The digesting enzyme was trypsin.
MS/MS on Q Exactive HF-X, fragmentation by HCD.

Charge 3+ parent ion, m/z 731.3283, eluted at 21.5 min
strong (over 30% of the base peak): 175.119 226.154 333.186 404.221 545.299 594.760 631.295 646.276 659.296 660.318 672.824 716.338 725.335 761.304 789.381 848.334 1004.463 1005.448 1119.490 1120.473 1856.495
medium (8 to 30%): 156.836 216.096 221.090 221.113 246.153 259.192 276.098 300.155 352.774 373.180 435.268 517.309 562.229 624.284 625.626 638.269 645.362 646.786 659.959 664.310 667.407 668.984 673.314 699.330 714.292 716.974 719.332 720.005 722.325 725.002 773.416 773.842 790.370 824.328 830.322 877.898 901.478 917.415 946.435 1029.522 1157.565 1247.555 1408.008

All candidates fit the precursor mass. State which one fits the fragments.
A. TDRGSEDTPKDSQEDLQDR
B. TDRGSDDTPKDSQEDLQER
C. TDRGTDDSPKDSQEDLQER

(C)
Matches (b and y ions) = 6 for A, 12 for B and 16 for C.

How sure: 99%
Marked peaks: y1 175.119; y4 545.299; y6 789.381; y7 917.415; y8 1004.463; y9 1119.490; y11²⁺ 672.824; y12²⁺ 716.338; y13²⁺ 773.842; y17³⁺ 659.296; b3 373.180; b6 646.276; b7 761.304; b8 848.334; b11²⁺ 594.760; b12²⁺ 638.269; b15²⁺ 824.328; y11-NH3²⁺ 664.310; b8-H2O 830.322; parent-H2O³⁺ 725.335; int(SQ) 216.096; int(PK) 226.154